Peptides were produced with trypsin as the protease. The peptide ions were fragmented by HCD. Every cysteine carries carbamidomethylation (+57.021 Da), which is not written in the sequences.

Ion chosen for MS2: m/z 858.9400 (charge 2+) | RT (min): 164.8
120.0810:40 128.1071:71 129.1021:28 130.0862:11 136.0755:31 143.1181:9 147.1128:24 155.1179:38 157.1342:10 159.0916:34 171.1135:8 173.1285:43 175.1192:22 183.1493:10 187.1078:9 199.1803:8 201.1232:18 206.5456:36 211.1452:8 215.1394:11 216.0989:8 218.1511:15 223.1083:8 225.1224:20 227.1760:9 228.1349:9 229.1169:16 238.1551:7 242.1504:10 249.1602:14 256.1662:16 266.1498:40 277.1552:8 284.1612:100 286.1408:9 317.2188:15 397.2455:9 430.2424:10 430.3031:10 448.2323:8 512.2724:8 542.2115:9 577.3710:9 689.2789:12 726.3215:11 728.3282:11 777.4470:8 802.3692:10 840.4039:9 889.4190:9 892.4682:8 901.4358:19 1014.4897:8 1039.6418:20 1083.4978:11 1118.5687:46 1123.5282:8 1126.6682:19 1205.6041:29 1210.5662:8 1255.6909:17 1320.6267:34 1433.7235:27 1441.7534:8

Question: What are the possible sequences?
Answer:
#1 (+42.01)-LQLDSPEDAEFIVAK - firm

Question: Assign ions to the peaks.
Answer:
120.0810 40 imm(F)
128.1071 71 a1
129.1021 28 y1-H2O
130.0862 11 y1-NH3
136.0755 31 unassigned
143.1181 9 int. VA-CO
147.1128 24 y1
155.1179 38 unassigned
157.1342 10 unassigned
159.0916 34 unassigned
171.1135 8 int. VA
173.1285 43 unassigned
175.1192 22 unassigned
183.1493 10 unassigned
187.1078 9 unassigned
199.1803 8 unassigned
201.1232 18 y2-NH3
206.5456 36 unassigned
211.1452 8 unassigned
215.1394 11 unassigned
216.0989 8 unassigned
218.1511 15 y2
223.1083 8 unassigned
225.1224 20 unassigned
227.1760 9 unassigned
228.1349 9 unassigned
229.1169 16 int. LD
238.1551 7 unassigned
242.1504 10 int. QL
249.1602 14 unassigned
256.1662 16 a2
266.1498 40 b2-H2O
277.1552 8 unassigned
284.1612 100 b2
286.1408 9 unassigned
317.2188 15 y3
397.2455 9 b3
430.2424 10 unassigned
430.3031 10 y4
448.2323 8 unassigned
512.2724 8 b4
542.2115 9 int. PEDAE
577.3710 9 y5
689.2789 12 int. PEDAEF
726.3215 11 unassigned
728.3282 11 unassigned
777.4470 8 y7
802.3692 10 unassigned
840.4039 9 unassigned
889.4190 9 unassigned
892.4682 8 unassigned
901.4358 19 unassigned
1014.4897 8 unassigned
1039.6418 20 unassigned
1083.4978 11 unassigned
1118.5687 46 y10
1123.5282 8 unassigned
1126.6682 19 unassigned
1205.6041 29 y11
1210.5662 8 unassigned
1255.6909 17 unassigned
1320.6267 34 y12
1433.7235 27 y13
1441.7534 8 unassigned

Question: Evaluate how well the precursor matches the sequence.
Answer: Theoretical m/z = 858.9382, thus error = +2.1 ppm.

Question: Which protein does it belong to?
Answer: 26S proteasome non-ATPase regulatory subunit 3 (PSMD3, O43242), residues 426 to 440.